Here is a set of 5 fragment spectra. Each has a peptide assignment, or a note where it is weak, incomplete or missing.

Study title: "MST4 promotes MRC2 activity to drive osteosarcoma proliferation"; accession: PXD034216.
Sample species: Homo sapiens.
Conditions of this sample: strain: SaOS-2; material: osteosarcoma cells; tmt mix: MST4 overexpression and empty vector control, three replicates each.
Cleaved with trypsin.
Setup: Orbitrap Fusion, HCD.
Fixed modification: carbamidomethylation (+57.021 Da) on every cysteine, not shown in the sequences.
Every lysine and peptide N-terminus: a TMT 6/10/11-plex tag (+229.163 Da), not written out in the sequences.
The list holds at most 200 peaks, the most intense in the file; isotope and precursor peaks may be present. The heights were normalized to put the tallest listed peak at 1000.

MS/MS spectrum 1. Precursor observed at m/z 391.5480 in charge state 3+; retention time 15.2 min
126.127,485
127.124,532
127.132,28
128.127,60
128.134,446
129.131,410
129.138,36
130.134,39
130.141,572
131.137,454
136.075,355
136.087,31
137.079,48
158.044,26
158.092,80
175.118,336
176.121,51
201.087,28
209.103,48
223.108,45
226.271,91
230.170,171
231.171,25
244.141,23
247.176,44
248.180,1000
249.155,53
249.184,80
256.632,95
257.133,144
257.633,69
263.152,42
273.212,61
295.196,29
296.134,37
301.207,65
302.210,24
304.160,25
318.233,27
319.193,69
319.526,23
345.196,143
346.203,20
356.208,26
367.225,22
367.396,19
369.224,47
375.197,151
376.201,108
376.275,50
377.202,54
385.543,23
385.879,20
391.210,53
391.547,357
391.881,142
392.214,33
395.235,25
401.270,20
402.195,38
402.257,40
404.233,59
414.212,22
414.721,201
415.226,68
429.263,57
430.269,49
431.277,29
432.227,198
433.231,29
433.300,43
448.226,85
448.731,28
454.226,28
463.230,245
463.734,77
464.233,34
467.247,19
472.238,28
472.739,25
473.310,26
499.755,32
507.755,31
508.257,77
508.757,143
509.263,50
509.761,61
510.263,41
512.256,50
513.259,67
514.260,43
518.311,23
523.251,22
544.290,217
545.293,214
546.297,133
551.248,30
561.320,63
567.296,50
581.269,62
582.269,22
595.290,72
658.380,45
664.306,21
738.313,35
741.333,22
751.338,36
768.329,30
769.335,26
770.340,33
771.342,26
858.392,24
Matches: unassigned

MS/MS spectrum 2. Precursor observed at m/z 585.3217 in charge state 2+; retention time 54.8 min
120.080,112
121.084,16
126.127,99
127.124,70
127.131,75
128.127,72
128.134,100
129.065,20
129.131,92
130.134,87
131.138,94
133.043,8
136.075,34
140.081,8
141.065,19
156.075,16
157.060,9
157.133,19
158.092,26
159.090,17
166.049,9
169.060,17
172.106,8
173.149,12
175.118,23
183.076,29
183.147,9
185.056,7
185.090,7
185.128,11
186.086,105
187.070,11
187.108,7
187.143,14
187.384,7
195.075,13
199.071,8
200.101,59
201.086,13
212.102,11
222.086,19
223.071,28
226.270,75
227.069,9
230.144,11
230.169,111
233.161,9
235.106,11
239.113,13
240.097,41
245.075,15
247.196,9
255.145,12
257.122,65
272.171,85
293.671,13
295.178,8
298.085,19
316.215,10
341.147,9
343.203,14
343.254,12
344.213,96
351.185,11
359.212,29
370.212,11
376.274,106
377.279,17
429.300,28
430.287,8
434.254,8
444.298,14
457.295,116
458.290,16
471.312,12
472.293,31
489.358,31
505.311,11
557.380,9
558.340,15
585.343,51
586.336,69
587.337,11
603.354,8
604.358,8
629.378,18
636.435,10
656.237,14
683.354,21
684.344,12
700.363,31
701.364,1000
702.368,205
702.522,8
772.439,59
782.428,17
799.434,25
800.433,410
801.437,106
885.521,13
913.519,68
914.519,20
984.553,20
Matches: none found

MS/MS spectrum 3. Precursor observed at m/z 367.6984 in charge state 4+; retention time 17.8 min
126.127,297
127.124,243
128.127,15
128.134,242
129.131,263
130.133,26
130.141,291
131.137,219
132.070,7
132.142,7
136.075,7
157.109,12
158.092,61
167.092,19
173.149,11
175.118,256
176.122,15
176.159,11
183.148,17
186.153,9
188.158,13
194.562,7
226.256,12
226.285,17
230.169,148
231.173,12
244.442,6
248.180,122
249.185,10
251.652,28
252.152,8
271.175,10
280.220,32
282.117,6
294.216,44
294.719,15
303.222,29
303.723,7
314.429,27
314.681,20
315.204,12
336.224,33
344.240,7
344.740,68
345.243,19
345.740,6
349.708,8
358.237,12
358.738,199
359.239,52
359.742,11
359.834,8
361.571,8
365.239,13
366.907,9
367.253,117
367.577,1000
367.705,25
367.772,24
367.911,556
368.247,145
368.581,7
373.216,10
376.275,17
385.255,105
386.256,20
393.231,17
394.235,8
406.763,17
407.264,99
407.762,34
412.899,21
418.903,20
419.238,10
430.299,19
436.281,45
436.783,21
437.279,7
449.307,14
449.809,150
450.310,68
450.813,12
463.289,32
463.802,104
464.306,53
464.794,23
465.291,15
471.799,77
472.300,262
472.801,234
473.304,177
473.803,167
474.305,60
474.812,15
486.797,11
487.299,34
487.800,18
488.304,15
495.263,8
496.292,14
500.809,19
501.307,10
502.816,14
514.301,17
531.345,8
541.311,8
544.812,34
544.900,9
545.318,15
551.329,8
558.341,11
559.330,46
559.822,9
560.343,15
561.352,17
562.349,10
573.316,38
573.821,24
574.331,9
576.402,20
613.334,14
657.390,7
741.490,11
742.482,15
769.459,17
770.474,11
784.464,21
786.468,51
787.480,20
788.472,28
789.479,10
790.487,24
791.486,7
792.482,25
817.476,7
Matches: not identified

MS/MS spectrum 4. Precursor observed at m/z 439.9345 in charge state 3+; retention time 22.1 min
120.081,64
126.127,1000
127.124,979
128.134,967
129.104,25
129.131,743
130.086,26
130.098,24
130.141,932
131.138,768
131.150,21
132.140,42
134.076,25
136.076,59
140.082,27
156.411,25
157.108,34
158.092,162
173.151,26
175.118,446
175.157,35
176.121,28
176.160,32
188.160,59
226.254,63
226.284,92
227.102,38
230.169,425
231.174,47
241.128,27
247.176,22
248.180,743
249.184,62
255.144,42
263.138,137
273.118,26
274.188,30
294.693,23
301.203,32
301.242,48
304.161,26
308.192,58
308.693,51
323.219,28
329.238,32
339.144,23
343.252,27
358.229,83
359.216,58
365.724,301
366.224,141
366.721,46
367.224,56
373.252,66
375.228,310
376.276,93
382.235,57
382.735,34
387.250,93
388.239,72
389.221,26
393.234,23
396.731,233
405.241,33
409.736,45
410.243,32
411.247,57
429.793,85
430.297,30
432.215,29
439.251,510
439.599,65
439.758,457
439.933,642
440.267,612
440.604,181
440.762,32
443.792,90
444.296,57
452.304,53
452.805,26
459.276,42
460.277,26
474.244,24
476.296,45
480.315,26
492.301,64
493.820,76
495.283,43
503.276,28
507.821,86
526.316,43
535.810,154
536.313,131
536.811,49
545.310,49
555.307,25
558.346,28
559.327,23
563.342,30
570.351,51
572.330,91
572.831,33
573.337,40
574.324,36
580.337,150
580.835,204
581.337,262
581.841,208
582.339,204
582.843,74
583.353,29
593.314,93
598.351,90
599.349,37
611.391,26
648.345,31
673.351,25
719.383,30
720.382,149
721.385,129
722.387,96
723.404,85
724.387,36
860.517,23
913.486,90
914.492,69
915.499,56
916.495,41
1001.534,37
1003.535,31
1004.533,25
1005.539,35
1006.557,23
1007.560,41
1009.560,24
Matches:
1. ADKLQER (60%)
Interpreted peaks: 126.13 -> tag reporter, 127.12 -> tag reporter, 128.13 -> tag reporter, 129.13 -> tag reporter, 130.14 -> tag reporter, 131.14 -> tag reporter, 131.15 -> tag reporter, 132.14 -> tag reporter iso1, 157.11 -> y_1-H2O, 158.09 -> y_1-NH3, 175.12 -> y_1, 176.12 -> y_1 iso1, 230.17 -> cleaved tag, 231.17 -> cleaved tag iso1, 301.20 -> b_1, 304.16 -> y_2, 387.25 -> b_3^2, 388.24 -> a_2, 432.22 -> y_3, 439.93 -> precursor^3, 440.27 -> precursor^3 iso1, 440.60 -> precursor^3 iso2, 443.79 -> b_4^2, 444.30 -> b_4^2 iso1, 507.82 -> b_5^2, 545.31 -> y_4, 563.34 -> b_6-H2O^2

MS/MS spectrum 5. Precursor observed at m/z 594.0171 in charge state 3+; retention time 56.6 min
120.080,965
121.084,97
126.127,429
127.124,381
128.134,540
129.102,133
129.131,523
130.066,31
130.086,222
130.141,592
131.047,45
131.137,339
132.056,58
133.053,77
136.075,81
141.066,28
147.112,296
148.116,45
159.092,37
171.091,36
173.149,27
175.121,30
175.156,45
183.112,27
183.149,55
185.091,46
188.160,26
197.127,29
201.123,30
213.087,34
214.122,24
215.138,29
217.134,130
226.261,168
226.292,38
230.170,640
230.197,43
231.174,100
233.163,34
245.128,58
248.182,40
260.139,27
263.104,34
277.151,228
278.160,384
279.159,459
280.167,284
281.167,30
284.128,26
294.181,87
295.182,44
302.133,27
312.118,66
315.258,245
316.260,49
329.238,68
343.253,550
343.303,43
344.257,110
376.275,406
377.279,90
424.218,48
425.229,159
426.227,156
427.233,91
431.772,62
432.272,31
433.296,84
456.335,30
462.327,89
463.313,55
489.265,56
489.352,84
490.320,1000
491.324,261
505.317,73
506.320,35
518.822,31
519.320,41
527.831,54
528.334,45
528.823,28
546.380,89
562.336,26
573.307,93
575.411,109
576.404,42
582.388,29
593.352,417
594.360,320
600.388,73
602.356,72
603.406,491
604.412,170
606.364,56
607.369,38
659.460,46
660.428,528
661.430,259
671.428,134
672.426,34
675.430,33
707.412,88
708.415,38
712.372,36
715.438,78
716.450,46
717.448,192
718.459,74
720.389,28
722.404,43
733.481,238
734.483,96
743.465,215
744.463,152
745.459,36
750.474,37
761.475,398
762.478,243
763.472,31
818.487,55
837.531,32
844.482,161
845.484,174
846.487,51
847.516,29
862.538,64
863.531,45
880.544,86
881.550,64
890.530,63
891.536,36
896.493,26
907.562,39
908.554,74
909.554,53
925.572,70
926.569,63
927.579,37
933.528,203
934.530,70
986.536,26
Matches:
1. VLGTAFDPFLGGK (95%)
Formula: C79[13C]8H136N16[15N]2O21
Error: -2.3 ppm
Interpreted peaks: 120.08 -> immonium F, 121.08 -> immonium F iso1, 126.13 -> tag reporter, 127.12 -> tag reporter, 128.13 -> tag reporter, 129.13 -> tag reporter, 130.14 -> tag reporter, 131.14 -> tag reporter, 230.17 -> cleaved tag, 231.17 -> cleaved tag iso1, 329.24 -> b_1, 376.28 -> y_1, 377.28 -> y_1 iso1, 433.30 -> y_2, 490.32 -> y_3, 491.32 -> y_3 iso1, 582.39 -> b_4-H2O, 600.39 -> b_4, 603.41 -> y_4, 604.41 -> y_4 iso1, 671.43 -> b_5, 672.43 -> b_5 iso1, 750.47 -> y_5, 818.49 -> b_6, 847.52 -> y_6, 933.53 -> b_7, 934.53 -> b_7 iso1